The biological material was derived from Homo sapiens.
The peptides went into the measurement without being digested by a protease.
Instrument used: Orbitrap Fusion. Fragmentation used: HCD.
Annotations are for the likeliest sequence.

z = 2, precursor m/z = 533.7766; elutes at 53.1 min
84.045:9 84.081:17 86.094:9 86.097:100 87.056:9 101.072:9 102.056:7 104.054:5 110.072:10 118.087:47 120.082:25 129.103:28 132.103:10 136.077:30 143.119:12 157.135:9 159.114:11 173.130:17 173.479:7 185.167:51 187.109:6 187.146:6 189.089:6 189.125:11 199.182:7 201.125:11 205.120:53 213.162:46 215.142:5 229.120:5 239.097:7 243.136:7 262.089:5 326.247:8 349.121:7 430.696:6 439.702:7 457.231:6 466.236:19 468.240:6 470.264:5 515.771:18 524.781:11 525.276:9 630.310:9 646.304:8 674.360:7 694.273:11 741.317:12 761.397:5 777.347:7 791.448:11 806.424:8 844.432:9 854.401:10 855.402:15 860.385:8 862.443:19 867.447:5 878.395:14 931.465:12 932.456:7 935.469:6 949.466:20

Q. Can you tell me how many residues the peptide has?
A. It has 10 residues.

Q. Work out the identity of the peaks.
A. y1 (118.09); y2 (205.12); y7 (741.32); y8 (854.40); b2 (213.16); b3 (326.25); b6 (674.36); b7 (761.40); b8 (862.44); y2-H2O (187.11); b8-H2O (844.43); b9-H2O (931.47); b9-NH3 (932.46); a2 (185.17); precursor-H2O²⁺ (524.78); internal IS-CO (173.13); internal ST (189.09); internal IS (201.13); internal NM(+15.99) (262.09); internal SNM(+15.99) (349.12); immonium L/I (86.10); immonium N (87.06); immonium M (104.05)

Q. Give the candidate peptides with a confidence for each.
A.
1) VLISNM(+15.99)STSV, probability 99%